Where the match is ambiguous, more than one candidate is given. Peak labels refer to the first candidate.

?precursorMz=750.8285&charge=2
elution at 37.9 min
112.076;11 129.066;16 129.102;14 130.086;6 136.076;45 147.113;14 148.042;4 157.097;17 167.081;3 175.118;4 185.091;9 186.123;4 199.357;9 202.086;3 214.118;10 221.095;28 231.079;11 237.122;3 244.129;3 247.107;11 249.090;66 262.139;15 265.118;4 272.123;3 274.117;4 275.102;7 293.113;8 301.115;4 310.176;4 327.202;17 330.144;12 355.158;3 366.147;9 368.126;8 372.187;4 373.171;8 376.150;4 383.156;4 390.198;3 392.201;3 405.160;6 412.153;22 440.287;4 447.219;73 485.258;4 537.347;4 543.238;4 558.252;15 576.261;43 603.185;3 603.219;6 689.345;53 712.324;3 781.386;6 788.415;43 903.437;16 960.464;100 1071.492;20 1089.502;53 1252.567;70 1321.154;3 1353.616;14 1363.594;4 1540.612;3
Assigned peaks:
m/z 147.113: y1
m/z 262.139: y2
m/z 390.198: y3
m/z 447.219: y4
m/z 576.261: y5
m/z 689.345: y6
m/z 788.415: y7
m/z 903.437: y8
m/z 960.464: y9
m/z 1089.502: y10
m/z 1252.567: y11
m/z 1353.616: y12
m/z 249.090: b2
m/z 412.153: b3
m/z 129.102: y1-H2O
m/z 130.086: y1-NH3
m/z 244.129: y2-H2O
m/z 372.187: y3-H2O
m/z 373.171: y3-NH3
m/z 558.252: y5-H2O
m/z 1071.492: y10-H2O
m/z 185.091: b2-CH4SO
m/z 231.079: b2-H2O
m/z 221.095: a2
m/z 237.122: internal TY-CO
m/z 247.107: internal TY-H2O
m/z 265.118: internal TY
m/z 272.123: internal GDV
m/z 275.102: internal YE-H2O
m/z 293.113: internal YE
m/z 301.115: internal GQD
m/z 136.076: imm. Y
Proposed sequence: M(ox)TYEGDVLEGQDK
Conf.: confident
Error: -1.7 ppm
Share of listed intensity explained: 80%
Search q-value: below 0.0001
Source protein: Nuclear transport factor 2 (Q15ES0)
Species: Schistosoma mansoni
Neutral mass: 1499.642 Da
Stretches of unproven order: none

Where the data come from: This one is from Schistosoma mansoni. Recorded for this sample: material: esophageal fragment of adult worm; time: adult, 45 days after mouse infection. Enzyme: trypsin. The measurements were made on Q Exactive HF.